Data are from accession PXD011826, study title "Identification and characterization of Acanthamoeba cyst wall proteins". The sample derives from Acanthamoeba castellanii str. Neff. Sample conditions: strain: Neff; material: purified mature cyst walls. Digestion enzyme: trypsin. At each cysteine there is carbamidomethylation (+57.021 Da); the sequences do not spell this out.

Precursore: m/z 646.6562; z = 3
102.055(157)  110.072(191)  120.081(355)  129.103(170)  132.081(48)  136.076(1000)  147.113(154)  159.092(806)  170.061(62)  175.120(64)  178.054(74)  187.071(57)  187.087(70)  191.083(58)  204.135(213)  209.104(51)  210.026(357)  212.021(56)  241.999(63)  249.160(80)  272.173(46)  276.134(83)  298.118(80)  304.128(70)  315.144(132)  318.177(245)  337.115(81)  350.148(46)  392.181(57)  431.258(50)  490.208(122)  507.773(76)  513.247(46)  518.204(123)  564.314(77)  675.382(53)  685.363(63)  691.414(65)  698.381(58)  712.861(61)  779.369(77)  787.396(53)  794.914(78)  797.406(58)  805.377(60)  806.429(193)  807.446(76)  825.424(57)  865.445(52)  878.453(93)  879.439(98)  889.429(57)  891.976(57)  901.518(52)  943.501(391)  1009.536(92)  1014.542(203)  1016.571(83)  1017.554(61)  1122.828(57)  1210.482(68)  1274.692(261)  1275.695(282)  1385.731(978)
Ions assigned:
| m/z | ion |
|---|---|
| 102.055 | a1 |
| 110.072 | immonium H |
| 120.081 | immonium F |
| 129.103 | y1-H2O |
| 136.076 | immonium Y |
| 147.113 | y1 |
| 159.092 | immonium W |
| 187.071 | b2 |
| 204.135 | y2 |
| 209.104 | int(AH) |
| 276.134 | int(QF) |
| 315.144 | int(WQ) |
| 318.177 | y3 |
| 350.148 | int(YW) |
| 431.258 | y4 |
| 507.773 | y9^2+ |
| 513.247 | int(HDFL) |
| 518.204 | b4-H2O |
| 564.314 | y10^2+ |
| 691.414 | y6 |
| 794.914 | y13^2+ |
| 943.501 | y8 |
| 1014.542 | y9 |
| 1274.692 | y11 |
| 1275.695 | y11 M+1 |
| 1385.731 | y12-NH3 |
Proposed sequence: EGYWQFLAHDFLINGK (near certain)
PTMs: none; Elemental formula: C93H128N22O24; Calculated mass: 1936.9472 Da; Mass error: -0.2 ppm; Bonds covered: 11 of 15; Protein match: Aspartic proteinase (ACA1_173660, L8HJ51); Position in protein: 269-284; Residues the ladder does not order: E1-G2, W4-Q5, H9-D10, F11-L12